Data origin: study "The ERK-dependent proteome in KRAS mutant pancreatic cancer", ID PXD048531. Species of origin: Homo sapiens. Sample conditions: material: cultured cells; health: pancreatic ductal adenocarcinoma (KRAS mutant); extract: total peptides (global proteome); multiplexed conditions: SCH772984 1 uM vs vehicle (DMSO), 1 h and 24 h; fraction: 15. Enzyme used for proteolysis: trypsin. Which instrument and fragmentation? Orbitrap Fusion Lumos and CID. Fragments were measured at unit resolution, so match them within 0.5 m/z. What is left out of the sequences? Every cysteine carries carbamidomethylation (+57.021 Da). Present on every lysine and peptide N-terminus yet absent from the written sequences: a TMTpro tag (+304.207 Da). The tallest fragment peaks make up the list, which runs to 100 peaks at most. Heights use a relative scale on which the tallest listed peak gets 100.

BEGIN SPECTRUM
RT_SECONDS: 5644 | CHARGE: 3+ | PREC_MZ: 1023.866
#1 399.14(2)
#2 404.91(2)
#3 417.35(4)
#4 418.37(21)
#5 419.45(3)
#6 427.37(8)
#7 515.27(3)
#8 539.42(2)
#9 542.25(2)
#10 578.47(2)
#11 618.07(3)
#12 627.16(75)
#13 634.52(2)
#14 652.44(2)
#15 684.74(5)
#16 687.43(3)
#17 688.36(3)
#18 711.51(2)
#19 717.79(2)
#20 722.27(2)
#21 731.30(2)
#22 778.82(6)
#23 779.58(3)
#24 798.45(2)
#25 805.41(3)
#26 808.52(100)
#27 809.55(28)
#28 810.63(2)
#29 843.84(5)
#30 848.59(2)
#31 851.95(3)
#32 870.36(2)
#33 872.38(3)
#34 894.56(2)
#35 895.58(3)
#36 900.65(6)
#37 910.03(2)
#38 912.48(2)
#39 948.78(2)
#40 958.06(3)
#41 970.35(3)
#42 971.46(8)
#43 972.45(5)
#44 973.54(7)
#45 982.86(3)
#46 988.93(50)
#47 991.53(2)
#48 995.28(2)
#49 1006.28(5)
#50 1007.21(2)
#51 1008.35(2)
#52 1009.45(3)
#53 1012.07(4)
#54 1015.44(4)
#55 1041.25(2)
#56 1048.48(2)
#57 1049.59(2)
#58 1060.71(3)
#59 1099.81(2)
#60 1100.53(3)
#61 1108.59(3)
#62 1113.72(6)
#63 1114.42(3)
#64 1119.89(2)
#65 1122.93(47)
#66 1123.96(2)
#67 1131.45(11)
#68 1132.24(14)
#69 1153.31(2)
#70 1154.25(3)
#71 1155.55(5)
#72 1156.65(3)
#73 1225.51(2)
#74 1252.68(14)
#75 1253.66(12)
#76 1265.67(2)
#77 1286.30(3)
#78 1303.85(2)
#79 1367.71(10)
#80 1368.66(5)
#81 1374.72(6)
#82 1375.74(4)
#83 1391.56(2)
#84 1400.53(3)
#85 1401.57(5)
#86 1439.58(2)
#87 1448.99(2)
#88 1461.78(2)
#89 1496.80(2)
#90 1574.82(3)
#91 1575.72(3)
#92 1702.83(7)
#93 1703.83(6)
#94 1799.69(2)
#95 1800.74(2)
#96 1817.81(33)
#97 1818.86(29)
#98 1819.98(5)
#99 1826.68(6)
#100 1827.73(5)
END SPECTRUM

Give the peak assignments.
808.52 (y7), 971.46 (y8), 1155.55 (y10), 1252.68 (y11), 627.16 (y11++), 1367.71 (y12), 418.37 (b1), 687.43 (b4), 872.38 (b6), 973.54 (b7), 1374.72 (b12), 1461.78 (b13), 731.30 (b13++), 1574.82 (b14), 1702.83 (b15), 851.95 (b15++), 1817.81 (b16), 958.06 (b17++), 1122.93 (b20-H2O++), 1131.45 (b20++ or b9), 419.45 (b1 M+1), 809.55 (y7 M+1), 972.45 (y8 M+1), 1156.65 (y10 M+1), 1253.66 (y11 M+1), 1368.66 (y12 M+1), 1375.74 (b12 M+1), 1575.72 (b14 M+1), 1703.83 (b15 M+1), 1818.86 (b16 M+1)

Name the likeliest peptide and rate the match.
1. LPGDGQTSAGDASLQDPPSYPPVQVIR: high, 99%